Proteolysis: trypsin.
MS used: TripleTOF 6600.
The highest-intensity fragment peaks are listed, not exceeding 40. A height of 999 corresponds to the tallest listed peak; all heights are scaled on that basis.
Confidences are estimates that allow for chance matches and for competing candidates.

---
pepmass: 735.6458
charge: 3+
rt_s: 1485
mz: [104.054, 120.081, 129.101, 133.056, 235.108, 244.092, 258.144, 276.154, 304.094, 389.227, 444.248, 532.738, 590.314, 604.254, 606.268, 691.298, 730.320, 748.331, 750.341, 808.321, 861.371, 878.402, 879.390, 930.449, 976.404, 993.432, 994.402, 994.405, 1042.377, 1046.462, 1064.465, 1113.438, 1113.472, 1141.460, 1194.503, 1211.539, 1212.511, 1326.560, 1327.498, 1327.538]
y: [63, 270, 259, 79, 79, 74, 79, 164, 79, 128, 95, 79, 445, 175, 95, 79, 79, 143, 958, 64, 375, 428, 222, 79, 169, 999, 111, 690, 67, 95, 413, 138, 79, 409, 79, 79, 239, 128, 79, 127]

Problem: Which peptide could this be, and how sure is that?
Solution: VKSEC(+57.02)SGMDFADQC(+57.02)SNLEK - 0.99

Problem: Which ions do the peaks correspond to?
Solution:
  276.154 y2
  590.314 y5
  750.341 y6
  878.402 y7
  993.432 y8
  1064.465 y9
  532.738 y9++
  1211.539 y10
  606.268 y10++
  1326.560 y11
  444.248 b4
  691.298 b6
  748.331 b7
  994.402 b9
  1141.460 b10
  1212.511 b11
  1327.538 b12
  808.321 b14++
  129.101 y1-H2O
  258.144 y2-H2O
  1046.462 y9-H2O
  730.320 b7-H2O
  861.371 b8-H2O
  976.404 b9-H2O
  1194.503 b11-H2O
  1113.472 a10
  244.092 int(DQ)
  304.094 int(GMD)
  104.054 Imm-M
  120.081 Imm-F

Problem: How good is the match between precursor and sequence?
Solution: Referenced to the computed m/z of 735.6467, the error is -1.3 ppm.

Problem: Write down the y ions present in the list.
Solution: y2, y5, y6, y7, y8, y9, y10 and y11.

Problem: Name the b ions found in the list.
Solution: b4, b6, b7, b9, b10, b11, b12 and b14.

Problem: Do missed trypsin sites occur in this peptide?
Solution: 1, on the C-terminal side of K2.